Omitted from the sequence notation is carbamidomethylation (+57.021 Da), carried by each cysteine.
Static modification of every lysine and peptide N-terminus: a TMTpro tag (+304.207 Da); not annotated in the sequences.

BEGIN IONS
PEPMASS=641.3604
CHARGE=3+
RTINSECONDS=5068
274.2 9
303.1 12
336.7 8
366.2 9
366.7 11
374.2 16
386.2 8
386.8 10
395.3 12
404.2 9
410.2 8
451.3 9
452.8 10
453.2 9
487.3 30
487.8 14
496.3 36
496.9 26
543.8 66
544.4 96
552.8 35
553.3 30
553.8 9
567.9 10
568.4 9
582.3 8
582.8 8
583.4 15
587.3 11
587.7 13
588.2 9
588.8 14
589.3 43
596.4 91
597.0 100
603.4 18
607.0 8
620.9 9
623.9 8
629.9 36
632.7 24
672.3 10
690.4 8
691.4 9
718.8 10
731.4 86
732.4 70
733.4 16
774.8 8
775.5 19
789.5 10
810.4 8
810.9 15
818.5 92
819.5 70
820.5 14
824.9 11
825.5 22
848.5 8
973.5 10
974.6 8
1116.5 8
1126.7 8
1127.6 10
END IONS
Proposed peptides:
#1 VAQSVDSLSPFLAQR (firm)
Modified residues: only the fixed ones
Chemical formula: C79[13C]7H141N21[15N]2O26
Calculated mass: 1921.0594 Da
Matched intensity: 40%
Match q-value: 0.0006
Protein: Oligopeptide ABC transporter, periplasmic oligopeptide-binding protein OppA (KY5_5861c, A0A291QGP2)
Position in protein: 68-82
Precursor neutral mass: 1921.059 Da
Cleavage: one end was not made by the enzyme
Residues whose order the peaks leave open: A2-Q3, D6-S7, P10-F11, Q14-R15
Assignments: 303.1: y2; 374.2: y3; 487.3: y4; 731.4: y6; 366.2: y6 2+; 818.5: y7; 404.2: b1; 603.4: b3; 690.4: b4; 789.5: b5; 496.3: b7 2+; 552.8: b8 2+; 596.4: b9 2+; 774.8: b12 2+; 810.9: b13 2+; 1116.5: y10-NH3; 672.3: b4-H2O; 973.5: b7-H2O; 543.8: b8-H2O 2+; 587.3: b9-H2O 2+

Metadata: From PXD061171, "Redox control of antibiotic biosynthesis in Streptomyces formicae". Sample species: Streptomyces formicae. The sample was digested using trypsin. Instrument = Orbitrap Eclipse; fragmentation = CID. The fragment scans are low resolution (about ±0.5 m/z).